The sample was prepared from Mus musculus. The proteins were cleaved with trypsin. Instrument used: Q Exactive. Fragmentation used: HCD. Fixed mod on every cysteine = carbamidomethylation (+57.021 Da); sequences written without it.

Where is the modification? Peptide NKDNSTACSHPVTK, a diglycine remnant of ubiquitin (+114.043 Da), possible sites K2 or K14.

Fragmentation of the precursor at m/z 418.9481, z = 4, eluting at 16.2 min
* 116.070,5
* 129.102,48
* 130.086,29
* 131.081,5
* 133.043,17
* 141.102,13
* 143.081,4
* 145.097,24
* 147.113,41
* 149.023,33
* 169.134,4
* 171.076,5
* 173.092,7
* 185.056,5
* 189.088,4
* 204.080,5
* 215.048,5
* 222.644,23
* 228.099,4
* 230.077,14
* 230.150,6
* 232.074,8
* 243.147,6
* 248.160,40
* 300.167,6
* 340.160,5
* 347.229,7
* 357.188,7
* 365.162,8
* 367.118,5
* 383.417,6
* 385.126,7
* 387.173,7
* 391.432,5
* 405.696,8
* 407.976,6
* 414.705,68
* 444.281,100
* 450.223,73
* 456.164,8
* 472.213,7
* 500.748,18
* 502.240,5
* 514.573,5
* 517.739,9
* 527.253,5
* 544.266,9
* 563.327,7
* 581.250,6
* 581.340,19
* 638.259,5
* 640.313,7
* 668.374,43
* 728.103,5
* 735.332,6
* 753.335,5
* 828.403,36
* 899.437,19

It is on K2, making the peptide NK(+114.04)DNSTACSHPVTK. The ions y7^2+ at 414.705, y4 at 444.281 and y8^2+ at 450.223 fit K2 and not K14.

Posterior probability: 99%
Ions assigned: 116.070 = y2-17^2+, 129.102 = y1-18, 130.086 = y1-17, 133.043 = imm C(cam), 145.097 = int(TA-28), 147.113 = y1, 171.076 = int(ST-18), 173.092 = int(TA), 189.088 = int(ST), 204.080 = int(AC-28), 222.644 = y4^2+, 228.099 = b3-17^2+, 230.077 = int(DN), 230.150 = y2-18, 232.074 = int(AC), 248.160 = y2, 340.160 = b2-17, 347.229 = y3, 357.188 = b2, 367.118 = int(CSH-18), 385.126 = int(CSH), 405.696 = y7-18^2+, 414.705 = y7^2+, 444.281 = y4, 450.223 = y8^2+, 456.164 = int(ACSH), 472.213 = b3, 500.748 = y9^2+, 544.266 = y10^2+, 563.327 = y5-18, 581.340 = y5, 668.374 = y6, 828.403 = y7, 899.437 = y8